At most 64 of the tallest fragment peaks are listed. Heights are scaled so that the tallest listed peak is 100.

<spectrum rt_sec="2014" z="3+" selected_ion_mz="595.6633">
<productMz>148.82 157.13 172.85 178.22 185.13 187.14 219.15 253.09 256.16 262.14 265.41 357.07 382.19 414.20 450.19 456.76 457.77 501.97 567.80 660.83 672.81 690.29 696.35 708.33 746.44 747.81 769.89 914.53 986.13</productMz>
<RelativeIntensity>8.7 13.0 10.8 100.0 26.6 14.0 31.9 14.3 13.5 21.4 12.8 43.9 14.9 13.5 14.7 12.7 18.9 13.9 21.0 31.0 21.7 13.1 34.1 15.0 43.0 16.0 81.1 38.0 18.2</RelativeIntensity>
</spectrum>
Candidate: LATTAPTTNPASASAVLAK
Conf.: 60%
Lower-ranked matches: n/a
Neutral mass: 1783.968 Da
Peak identities: 157.13 -> a2; 185.13 -> b2; 457.77 -> y10++; 746.44 -> y8; 914.53 -> y10

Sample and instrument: Organism: Mycolicibacterium smegmatis. FLAG pull-downs were used to find interaction partners of the essential transcription factor CarD and of ApeB in Mycobacterium smegmatis. Eluates from CarD-FLAG, ApeB-FLAG and untagged wild-type strains were analysed at exponential and stationary growth phase, one run each. Sample details: material: cells; genotype: wild type (untagged); time: stationary phase (24 h); medium: Middlebrook 7H9 with 0.2% glycerol and 0.05% Tween 80; extract: anti-FLAG immunoprecipitation eluate. Proteolysis: trypsin. Mass spectrometer: Orbitrap Fusion Lumos. Fragmentation method: HCD.